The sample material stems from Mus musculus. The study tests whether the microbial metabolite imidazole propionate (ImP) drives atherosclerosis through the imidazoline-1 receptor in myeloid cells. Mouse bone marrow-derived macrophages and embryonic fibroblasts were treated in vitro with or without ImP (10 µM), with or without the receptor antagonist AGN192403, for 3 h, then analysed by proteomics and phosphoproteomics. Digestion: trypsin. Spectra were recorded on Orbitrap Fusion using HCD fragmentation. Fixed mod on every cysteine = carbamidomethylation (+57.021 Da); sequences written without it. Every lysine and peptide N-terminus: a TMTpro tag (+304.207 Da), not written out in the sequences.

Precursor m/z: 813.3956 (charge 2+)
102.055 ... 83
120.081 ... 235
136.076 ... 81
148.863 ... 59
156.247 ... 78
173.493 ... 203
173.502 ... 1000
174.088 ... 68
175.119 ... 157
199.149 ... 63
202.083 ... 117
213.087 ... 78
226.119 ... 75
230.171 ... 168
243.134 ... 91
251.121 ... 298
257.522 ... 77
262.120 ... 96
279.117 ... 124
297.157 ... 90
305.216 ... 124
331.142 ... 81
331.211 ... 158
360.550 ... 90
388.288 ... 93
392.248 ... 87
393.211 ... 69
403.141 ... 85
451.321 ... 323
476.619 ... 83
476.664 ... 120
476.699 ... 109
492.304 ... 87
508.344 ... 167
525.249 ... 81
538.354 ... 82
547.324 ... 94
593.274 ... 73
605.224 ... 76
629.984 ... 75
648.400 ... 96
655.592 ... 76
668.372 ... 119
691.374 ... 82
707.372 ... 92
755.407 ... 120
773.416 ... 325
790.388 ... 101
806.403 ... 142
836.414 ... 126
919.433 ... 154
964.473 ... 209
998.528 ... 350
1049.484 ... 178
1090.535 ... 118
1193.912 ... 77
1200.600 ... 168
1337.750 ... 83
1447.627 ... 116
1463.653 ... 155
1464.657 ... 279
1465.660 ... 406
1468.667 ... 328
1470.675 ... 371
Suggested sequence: SWEEQMAEVGR [0.90]
Elemental formula: C63[13C]7H109N17[15N]2O23S; Calculated monoisotopic mass: 1624.7840 Da; Backbone bonds with an ion: 6 of 10; Protein: Transcription factor A, mitochondrial (Tfam, P40630); Location: 216-226; Organism: Mus musculus; Precursor neutral mass: 1624.777 Da; Order taken from the database: W2-E3, M6-E8, V9-G10
Annotated peaks: 175.119 y1, 331.211 y3, 790.388 y7, 919.433 y8, 392.248 b1, 707.372 b3, 836.414 b4, 964.473 b5, 102.055 E immonium, 305.216 intact tag